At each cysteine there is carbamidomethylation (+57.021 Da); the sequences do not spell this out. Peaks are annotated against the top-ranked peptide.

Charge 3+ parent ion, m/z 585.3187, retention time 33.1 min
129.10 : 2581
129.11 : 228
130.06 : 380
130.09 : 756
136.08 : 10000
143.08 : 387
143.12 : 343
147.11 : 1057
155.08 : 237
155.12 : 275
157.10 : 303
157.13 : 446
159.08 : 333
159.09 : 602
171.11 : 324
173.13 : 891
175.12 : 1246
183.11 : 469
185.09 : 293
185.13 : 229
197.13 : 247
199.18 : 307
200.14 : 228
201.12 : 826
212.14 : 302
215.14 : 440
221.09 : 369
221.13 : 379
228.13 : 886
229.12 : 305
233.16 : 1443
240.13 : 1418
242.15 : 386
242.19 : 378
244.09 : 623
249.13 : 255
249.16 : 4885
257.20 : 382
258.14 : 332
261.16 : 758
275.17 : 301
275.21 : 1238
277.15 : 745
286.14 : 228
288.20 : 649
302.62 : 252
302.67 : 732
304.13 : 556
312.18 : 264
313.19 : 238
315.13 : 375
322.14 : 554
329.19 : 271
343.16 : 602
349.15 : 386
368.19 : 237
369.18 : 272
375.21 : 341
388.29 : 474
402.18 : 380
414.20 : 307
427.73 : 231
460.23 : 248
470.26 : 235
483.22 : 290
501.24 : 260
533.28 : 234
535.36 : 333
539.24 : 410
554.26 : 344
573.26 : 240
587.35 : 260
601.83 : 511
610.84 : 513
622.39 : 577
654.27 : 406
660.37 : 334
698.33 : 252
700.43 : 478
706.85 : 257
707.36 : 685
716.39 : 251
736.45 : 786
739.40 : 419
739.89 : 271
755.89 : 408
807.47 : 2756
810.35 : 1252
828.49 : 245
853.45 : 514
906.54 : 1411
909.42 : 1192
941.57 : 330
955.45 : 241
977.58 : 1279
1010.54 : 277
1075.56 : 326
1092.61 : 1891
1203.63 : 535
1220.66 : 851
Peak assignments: 129.10 = y1-H2O, 130.09 = y1-NH3, 136.08 = Imm-Y, 143.12 = int. AV-CO, 147.11 = y1, 159.08 = int. GT, 171.11 = int. AV, 173.13 = int. TV-CO, 183.11 = int. TV-H2O, 200.14 = int. VQ-CO, 201.12 = int. TV, 221.09 = int. YG, 228.13 = int. VQ, 233.16 = int. FI-CO, 240.13 = int. GTV-H2O, 242.19 = int. IK, 244.09 = int. QD, 249.16 = a2, 257.20 = y2-H2O, 258.14 = int. GTV, 261.16 = int. FI, 275.21 = y2, 277.15 = b2, 286.14 = int. DAV, 304.13 = int. YGT-H2O, 315.13 = int. QDA, 322.14 = int. YGT, 343.16 = int. VQD, 349.15 = int. NSF, 388.29 = y3, 414.20 = int. VQDA, 535.36 = y4, 601.83 = y11-H2O 2+, 610.84 = y11 2+, 622.39 = y5, 660.37 = y12 2+, 739.40 = y14 2+, 807.47 = y7, 906.54 = y8, 977.58 = y9, 1092.61 = y10, 1203.63 = y11-NH3, 1220.66 = y11
Plausible peptides:
1) LYGTVQDAVANSFIKK (confidence 99%)
Formula: C80H128N20O24
Calculated monoisotopic mass: 1752.9410 Da
Intensity explained: 68%
Bond coverage: 12 of 15
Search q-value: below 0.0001
Stretches of unproven order: L1-Y2, G3-T4, A10-N11
Further peaks fit a co-eluting peptide: AAVPSGASTGVHEAVELR [z=3] - 143.08 = b2, 175.12 = y1, 242.15 = b3, 288.20 = y2, 587.35 = y5, 716.39 = y6, 853.45 = y7

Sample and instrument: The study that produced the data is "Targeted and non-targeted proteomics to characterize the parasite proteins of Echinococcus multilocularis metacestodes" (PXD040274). The material is from Echinococcus multilocularis. Sample details: material: metacestode vesicle tissue; method: nanoLC C18, Q Exactive, data-dependent label-free. enzyme=trypsin. Fragmentation technique: HCD.